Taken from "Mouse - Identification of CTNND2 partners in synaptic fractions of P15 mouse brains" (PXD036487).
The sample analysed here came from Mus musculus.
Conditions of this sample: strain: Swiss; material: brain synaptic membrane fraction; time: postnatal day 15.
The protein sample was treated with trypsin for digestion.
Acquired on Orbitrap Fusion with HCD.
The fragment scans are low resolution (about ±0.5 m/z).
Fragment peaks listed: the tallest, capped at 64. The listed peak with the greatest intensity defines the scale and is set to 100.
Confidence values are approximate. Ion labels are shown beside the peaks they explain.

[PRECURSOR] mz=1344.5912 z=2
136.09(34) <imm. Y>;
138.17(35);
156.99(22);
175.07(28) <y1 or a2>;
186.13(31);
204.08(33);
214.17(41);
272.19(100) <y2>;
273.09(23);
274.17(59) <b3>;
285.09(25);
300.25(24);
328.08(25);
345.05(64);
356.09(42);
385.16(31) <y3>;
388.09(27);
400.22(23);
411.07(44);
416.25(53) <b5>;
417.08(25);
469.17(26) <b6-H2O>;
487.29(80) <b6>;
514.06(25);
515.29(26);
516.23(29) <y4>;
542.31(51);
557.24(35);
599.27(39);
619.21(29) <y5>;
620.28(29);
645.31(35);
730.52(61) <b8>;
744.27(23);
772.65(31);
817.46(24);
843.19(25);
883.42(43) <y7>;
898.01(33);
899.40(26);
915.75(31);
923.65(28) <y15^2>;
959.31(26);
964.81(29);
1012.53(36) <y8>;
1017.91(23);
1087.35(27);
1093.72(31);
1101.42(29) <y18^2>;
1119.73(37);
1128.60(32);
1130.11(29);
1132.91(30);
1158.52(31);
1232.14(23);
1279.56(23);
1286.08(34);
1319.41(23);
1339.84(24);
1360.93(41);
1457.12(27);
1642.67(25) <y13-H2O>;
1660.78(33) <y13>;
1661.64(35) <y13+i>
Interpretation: MAAAAAWGLGQWDSMEEYTCMIPR
Certainty: confident
Mods: none; Precursor mass error: +1.4 ppm; Explained intensity: 35%; Cleavages seen: 12 of 23; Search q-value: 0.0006; Source protein: Serine/threonine-protein kinase mTOR (Mtor, Q9JLN9); Organism: Mus musculus; Stretches of unproven order: M1-A3, W7-G8, G10-Q11, W12-E16, Y18-T19, P23-R24